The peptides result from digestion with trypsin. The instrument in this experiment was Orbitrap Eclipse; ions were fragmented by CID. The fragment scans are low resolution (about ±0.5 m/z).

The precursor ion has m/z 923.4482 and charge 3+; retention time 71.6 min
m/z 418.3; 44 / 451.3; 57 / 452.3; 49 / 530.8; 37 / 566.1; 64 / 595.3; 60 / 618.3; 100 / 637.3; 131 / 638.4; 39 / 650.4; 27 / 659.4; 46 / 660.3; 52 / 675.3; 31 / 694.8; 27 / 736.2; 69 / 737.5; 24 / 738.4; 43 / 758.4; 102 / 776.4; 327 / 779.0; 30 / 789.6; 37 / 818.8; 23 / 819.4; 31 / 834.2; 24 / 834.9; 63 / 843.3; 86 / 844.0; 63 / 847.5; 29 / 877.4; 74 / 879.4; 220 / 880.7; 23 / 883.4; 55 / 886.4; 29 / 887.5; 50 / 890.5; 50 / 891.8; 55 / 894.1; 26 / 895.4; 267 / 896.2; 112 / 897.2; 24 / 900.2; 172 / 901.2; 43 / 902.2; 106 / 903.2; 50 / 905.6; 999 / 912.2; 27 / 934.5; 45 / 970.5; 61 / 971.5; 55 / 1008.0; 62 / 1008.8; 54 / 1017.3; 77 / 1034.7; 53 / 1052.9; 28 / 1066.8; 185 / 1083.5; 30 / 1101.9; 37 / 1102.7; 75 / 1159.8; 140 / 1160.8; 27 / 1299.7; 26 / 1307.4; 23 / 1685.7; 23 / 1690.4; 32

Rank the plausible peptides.
(tmtpro)-FHTVRDEEC(triox)SELSM(ox)VADK(tmtpro)
Match confidence: 0.90

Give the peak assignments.
b15++ 1066.8, b12++ 900.2, b17++ 1159.8, y3 637.3, b11++ 843.3, y6 970.5, b7++ 595.3, y1 451.3, y5 883.4, y3 isotope 638.4, b16++ 1101.9, b6++ 530.8, b4 789.6, b10++ 779.0, y7 1083.5, y9++ 650.4, y9 1299.7, b11 1685.7